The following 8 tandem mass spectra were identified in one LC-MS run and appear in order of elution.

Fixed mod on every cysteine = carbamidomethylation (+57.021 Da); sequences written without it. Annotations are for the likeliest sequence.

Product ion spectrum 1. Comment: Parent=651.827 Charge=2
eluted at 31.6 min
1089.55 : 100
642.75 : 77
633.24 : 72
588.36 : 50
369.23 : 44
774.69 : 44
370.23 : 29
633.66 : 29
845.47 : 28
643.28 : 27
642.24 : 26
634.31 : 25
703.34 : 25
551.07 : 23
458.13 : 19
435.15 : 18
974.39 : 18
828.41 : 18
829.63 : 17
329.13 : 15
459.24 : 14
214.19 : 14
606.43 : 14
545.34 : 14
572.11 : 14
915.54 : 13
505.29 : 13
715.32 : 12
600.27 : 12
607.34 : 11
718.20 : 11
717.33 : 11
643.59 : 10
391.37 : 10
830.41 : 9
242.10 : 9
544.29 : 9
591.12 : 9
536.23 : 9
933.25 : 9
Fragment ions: y5 (588.36), y6 +D (703.34), y8 +AA (845.47), y9 +E (974.39), y10 +D (1089.55), y10++ (545.34), b2 +NV (214.19), b3 +D (329.13), b4 +E (458.13), b6 +AA (600.27), b7 +D (715.32), y8-NH3 (828.41), precursor-H2O++ (642.75)
Leading candidate: NVDEAADAELKK
Certainty: 0.99
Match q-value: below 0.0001; Observed mass: 1301.639 Da; Residues whose order the peaks leave open: N1-V2, A8-K12

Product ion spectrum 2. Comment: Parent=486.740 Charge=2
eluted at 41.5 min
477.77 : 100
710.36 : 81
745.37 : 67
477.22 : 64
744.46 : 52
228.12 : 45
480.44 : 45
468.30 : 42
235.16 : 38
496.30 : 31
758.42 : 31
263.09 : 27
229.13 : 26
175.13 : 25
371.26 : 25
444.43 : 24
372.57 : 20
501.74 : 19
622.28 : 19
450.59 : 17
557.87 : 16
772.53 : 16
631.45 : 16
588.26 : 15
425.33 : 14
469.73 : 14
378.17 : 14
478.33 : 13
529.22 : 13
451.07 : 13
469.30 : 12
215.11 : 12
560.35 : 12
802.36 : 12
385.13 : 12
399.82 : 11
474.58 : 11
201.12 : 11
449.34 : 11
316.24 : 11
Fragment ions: y1 +R (175.13), y3 +YS (425.33), y4 +A (496.30), y6 +DV (710.36), b2 +YV (263.09), b3 +D (378.17), b4 +V (477.22), a2 (235.16), precursor-H2O++ (477.77)
Leading candidate: YVDVAYSR
Certainty: 0.95
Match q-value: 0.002; Observed mass: 971.465 Da; Residues whose order the peaks leave open: Y1-V2, Y6-S7

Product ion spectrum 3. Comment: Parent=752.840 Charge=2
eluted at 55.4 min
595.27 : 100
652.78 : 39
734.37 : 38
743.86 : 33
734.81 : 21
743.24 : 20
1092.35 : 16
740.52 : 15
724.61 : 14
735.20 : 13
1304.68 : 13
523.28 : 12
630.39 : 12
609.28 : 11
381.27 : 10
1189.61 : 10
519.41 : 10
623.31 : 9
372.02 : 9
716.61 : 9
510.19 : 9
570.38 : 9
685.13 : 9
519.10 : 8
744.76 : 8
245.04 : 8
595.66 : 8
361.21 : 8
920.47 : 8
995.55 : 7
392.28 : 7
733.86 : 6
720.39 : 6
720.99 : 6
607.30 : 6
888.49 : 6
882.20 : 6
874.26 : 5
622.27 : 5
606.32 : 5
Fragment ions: y4 (392.28), y5 +M (523.28), y8 +DDE (882.20), y9 +L (995.55), y10 +P (1092.35), y11 +P (1189.61), y12 +D (1304.68), y12++ (652.78), b5 (510.19), b6 +L (623.31), b6-NH3 (606.32), b7-H2O (720.39), y11++ or a6 (595.27), precursor-H2O++ (743.86)
Leading candidate: VTDPPLDDEMSTGK
Certainty: 0.99
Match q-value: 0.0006; Observed mass: 1503.665 Da; Residues whose order the peaks leave open: V1-T2, D7-E9, S11-K14

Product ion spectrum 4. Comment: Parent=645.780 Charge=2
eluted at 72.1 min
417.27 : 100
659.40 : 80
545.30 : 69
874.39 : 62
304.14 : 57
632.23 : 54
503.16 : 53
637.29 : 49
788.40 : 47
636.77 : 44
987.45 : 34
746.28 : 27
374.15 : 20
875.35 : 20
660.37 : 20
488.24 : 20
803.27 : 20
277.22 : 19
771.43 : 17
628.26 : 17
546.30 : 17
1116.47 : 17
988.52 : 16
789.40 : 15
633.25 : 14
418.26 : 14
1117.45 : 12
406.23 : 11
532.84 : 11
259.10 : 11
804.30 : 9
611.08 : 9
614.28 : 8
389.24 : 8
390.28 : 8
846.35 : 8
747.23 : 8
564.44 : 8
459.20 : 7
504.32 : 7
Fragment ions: y2 +ER (304.14), y3 +L (417.27), y4 +A (488.24), y5 +G (545.30), y6 +N (659.40), y7 +E (788.40), y8++ +E (459.20), y9++ +F (532.84), b3 +(-17.03)-QDF (374.15), b4 +E (503.16), b5 +E (632.23), b6 +N (746.28), b7 +G (803.27), b8 +A (874.39), b9 +L (987.45), b10 +E (1116.47), y7-NH3 (771.43), b5-H2O (614.28), a8 (846.35), precursor-H2O++ (636.77), y3 iso1 (418.26), b4 iso1 (504.32), y5 iso1 (546.30), b5 iso1 (633.25), y6 iso1 (660.37), b6 iso1 (747.23), y7 iso1 (789.40), b7 iso1 (804.30), b8 iso1 (875.35), b9 iso1 (988.52), b10 iso1 (1117.45)
Leading candidate: (-17.03)-QDFEENGALER
Certainty: 0.99
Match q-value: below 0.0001; Observed mass: 1289.545 Da; Residues whose order the peaks leave open: Q1-D2

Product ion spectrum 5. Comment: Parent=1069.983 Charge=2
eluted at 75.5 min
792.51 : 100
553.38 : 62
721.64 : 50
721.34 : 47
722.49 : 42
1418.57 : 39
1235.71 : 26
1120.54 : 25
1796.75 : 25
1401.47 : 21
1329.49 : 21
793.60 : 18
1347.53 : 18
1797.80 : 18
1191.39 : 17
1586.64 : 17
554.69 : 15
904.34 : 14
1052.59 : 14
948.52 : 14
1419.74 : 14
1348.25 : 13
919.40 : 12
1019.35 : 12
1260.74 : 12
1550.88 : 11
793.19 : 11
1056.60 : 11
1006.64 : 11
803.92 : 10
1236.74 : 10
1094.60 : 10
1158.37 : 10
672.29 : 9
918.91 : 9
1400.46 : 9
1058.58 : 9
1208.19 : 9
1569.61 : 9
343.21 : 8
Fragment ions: y3 +APR (343.21), y5 +PI (553.38), y7 +PA (721.64), y8 +A (792.51), y10 +GV (948.52), y12 +GD (1120.54), y13 +D (1235.71), b9 (904.34), b10 +D (1019.35), b12 +GD (1191.39), b14 +GV (1347.53), b15 +A (1418.57), b17 +PA (1586.64), b19 +PI (1796.75), b14-H2O (1329.49), b15-H2O (1400.46), b15-NH3 (1401.47), b17-NH3 (1569.61), y13 iso1 (1236.74), b15 iso1 (1419.74), b19 iso1 (1797.80)
Leading candidate: SGWGDSANEDGDGVAPAPIAPR
Certainty: 0.90
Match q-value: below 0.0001; Observed mass: 2137.951 Da; Residues whose order the peaks leave open: S1-E9, G11-D12, G13-V14, P16-A17, P18-I19, A20-R22

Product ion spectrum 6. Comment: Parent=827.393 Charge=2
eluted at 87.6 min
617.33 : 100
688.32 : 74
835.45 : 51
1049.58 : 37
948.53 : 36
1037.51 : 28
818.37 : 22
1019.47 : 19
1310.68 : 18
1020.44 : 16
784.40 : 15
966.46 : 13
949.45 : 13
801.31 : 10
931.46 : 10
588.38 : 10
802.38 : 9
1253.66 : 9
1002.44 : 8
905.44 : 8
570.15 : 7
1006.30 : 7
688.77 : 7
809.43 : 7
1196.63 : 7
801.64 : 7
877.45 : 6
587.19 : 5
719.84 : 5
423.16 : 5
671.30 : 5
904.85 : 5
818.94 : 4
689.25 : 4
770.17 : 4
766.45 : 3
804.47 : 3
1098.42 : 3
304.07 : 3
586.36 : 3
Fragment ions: y2 +ER (304.07), y5 +PSE (617.33), y6 +A (688.32), y7 +F (835.45), y8 +L (948.53), y9 +T (1049.58), y10 +F (1196.63), y11 +G (1253.66), y12 +G (1310.68), y14++ +GA (719.84), b10 (966.46), b11 +A (1037.51), y6-NH3 (671.30), y8-NH3 (931.46), b7-H2O (587.19), b7-NH3 (588.38), b9-H2O (801.31), b11-H2O (1019.47)
Leading candidate: TNGAGGFTLFAPSEER
Certainty: 0.99
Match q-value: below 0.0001; Observed mass: 1652.771 Da; Residues whose order the peaks leave open: T1-N2, G3-A4, P12-E14, E15-R16

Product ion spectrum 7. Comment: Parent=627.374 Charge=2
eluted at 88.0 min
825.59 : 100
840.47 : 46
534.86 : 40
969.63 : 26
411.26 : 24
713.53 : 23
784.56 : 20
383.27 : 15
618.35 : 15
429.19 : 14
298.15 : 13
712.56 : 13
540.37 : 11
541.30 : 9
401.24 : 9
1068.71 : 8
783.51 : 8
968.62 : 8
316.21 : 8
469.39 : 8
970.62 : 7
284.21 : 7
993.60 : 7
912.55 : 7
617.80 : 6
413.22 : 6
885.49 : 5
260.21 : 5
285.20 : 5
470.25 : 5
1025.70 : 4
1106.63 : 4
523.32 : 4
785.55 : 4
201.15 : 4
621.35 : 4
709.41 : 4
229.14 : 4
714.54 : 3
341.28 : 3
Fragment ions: y2 +IK (260.21), y8 (825.59), y10 +SI (1025.70), b2 +ID (229.14), b3 +S (316.21), b4 +I (429.19), b3-H2O (298.15), b4-H2O (411.26), b6-H2O (621.35), a2 (201.15), a4 (401.24), precursor-H2O++ (618.35)
Leading candidate: IDSIPIANGIIK
Certainty: 0.90
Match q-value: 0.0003; Observed mass: 1252.733 Da; Residues whose order the peaks leave open: I1-D2, P5-I10, I11-K12

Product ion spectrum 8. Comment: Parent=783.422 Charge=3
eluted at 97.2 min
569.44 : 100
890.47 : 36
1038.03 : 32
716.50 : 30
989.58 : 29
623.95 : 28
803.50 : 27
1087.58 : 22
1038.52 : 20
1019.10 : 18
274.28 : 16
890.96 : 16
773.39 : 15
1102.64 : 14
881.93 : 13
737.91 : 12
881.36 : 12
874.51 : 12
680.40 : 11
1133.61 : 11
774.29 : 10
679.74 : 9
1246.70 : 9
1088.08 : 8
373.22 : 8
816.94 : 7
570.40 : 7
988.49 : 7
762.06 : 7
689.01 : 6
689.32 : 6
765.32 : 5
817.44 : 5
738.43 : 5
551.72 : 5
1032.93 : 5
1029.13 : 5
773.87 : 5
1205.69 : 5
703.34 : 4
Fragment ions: y2 +VR (274.28), y3 +V (373.22), y5 +PV (569.44), y6 +M(+15.99) (716.50), y7 +S (803.50), y8 +A (874.51), y9 +D (989.58), y10 +I (1102.64), y10++ (551.72), b11 (1133.61), b12 +I (1246.70), b12++ (623.95), b13++ +I (680.40), b14++ +D (737.91), b15++ +A (773.39), b16++ +S (816.94), b17++ +M(+15.99) (890.47), b19++ +PV (988.49), b20++ +V (1038.03), b21++ +V (1087.58), b20-H2O++ (1029.13), b17-H2O++ or b17-NH3++ (881.93), y5 iso1 (570.40)
Leading candidate: GITNLHVPSDVIIDASM(+15.99)PVVVR
Certainty: 0.90
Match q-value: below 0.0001; Observed mass: 2347.244 Da; Residues whose order the peaks leave open: G1-V11, P18-V19

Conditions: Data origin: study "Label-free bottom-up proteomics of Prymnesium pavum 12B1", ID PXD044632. Sample: Prymnesium parvum. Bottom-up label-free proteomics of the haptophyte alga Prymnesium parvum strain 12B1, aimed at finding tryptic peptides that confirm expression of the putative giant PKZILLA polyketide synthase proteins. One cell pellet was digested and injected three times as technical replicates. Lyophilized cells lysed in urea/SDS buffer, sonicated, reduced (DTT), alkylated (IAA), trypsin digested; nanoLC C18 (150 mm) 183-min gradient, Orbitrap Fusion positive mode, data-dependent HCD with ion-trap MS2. The sample: strain: 12B1; material: lyophilized cell pellet; extract: tryptic peptides (urea/SDS lysate). The digest was prepared with trypsin. Acquisition: CID on Orbitrap Fusion. Expect fragment mass errors of up to 0.5 m/z.